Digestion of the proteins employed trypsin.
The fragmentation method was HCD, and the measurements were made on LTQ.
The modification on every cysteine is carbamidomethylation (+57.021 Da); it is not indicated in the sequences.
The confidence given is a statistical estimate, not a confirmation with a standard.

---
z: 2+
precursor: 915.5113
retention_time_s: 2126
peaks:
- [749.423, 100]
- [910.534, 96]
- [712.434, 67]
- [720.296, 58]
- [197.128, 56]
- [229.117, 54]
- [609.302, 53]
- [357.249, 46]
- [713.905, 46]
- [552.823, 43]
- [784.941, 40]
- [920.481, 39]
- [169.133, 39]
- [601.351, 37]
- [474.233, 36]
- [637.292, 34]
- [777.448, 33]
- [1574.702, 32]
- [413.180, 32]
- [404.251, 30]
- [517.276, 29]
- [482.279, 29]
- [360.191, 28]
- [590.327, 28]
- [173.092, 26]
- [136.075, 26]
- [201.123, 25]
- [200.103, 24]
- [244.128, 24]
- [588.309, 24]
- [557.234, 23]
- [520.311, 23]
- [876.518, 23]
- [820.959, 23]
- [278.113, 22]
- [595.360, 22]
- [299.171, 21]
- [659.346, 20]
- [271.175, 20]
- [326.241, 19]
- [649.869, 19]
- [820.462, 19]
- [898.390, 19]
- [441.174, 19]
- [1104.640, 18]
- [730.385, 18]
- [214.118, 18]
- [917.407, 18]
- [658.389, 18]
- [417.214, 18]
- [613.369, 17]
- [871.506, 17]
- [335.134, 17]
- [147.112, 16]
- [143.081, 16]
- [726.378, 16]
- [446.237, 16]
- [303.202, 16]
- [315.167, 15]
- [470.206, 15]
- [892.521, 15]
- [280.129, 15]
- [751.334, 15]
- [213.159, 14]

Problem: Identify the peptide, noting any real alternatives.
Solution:
1. VEITLRPTPPPPQAAAAT, 0.99

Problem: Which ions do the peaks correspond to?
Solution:
b14++ 749.423
b8 910.534
b6 712.434
b2 229.117
b13++ 713.905
b10++ 552.823
b15++ 784.941
y10 920.481
b11++ 601.351
internal-PPPPQ 517.276
y2-H2O 173.092
a2 201.123
y3-H2O 244.128
internal-PPPPQA 588.309
b16++ isotope 820.959
b12++ 649.869
b16++ 820.462
b10 1104.640
internal-AAA 214.118
y8 726.378
y4-H2O 315.167
b8-H2O 892.521

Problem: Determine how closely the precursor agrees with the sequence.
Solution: The expected m/z is 915.5096, making the error +1.8 ppm.